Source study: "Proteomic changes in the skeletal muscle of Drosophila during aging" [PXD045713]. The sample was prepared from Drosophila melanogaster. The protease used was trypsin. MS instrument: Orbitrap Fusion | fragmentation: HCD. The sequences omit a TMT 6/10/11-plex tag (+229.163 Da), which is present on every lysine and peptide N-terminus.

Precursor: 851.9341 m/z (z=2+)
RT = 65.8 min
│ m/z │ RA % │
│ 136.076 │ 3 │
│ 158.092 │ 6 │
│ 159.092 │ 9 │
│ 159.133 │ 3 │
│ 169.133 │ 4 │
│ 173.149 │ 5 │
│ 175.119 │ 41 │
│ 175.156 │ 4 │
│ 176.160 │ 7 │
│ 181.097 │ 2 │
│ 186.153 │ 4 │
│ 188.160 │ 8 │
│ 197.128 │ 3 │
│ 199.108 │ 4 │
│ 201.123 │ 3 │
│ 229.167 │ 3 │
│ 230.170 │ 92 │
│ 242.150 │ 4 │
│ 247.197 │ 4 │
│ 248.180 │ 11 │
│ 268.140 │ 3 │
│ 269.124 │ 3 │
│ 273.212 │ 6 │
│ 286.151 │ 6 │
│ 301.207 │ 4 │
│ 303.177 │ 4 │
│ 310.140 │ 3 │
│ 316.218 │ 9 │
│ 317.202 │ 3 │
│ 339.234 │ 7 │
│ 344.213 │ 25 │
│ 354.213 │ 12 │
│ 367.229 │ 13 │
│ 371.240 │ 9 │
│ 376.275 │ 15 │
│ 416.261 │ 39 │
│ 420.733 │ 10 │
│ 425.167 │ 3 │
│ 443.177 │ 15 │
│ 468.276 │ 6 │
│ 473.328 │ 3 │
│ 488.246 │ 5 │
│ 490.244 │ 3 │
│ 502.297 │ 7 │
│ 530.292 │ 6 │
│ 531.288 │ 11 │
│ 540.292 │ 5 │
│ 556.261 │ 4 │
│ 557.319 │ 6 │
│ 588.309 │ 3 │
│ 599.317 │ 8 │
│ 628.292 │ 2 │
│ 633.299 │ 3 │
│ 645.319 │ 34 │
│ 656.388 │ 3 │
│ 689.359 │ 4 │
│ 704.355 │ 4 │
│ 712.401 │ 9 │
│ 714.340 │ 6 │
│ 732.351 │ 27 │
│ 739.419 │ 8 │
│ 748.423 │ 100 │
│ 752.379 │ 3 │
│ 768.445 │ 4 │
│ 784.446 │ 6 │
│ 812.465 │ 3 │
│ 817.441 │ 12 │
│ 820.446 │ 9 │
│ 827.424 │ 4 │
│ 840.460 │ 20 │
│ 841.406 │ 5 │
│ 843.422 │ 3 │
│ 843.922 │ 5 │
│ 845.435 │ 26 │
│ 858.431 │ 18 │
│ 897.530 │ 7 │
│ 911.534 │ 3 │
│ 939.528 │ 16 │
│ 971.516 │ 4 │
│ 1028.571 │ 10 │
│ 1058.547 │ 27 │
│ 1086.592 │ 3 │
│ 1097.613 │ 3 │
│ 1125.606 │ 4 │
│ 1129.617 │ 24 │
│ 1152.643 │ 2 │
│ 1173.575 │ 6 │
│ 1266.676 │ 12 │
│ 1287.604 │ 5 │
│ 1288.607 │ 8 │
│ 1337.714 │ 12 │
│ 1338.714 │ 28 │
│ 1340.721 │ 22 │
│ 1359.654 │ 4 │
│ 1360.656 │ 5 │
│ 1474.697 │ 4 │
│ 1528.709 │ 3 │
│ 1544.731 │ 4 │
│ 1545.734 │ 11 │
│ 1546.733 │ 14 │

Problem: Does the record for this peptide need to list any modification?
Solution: None.

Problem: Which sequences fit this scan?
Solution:
  NWDSLPTEDLQR, probability 99%

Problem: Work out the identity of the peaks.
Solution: 158.092 = y1-NH3 | 159.092 = W immonium | 175.119 = y1 | 230.170 = tag ion | 286.151 = y2-NH3 | 303.177 = y2 | 316.218 = a1 | 344.213 = b1 | 416.261 = y3 | 443.177 = internal PTED | 502.297 = a2 | 530.292 = b2 | 531.288 = y4 | 556.261 = internal PTEDL | 628.292 = b3-NH3 | 645.319 = b3 | 704.355 = a4 | 714.340 = b4-H2O | 732.351 = b4 | 817.441 = a5 | 827.424 = b5-H2O | 841.406 = y7-NH3 | 843.422 = precursor-NH3^2 | 843.922 = precursor-NH3^2 iso1 | 845.435 = b5 | 858.431 = y7 | 971.516 = y8 | 1058.547 = y9 | 1173.575 = y10 | 1287.604 = b9 | 1288.607 = b9 iso1 | 1359.654 = y11 | 1360.656 = y11 iso1

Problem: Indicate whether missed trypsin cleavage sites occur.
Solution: No missed sites.

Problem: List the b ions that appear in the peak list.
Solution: b1, b2, b3, b4, b5 and b9.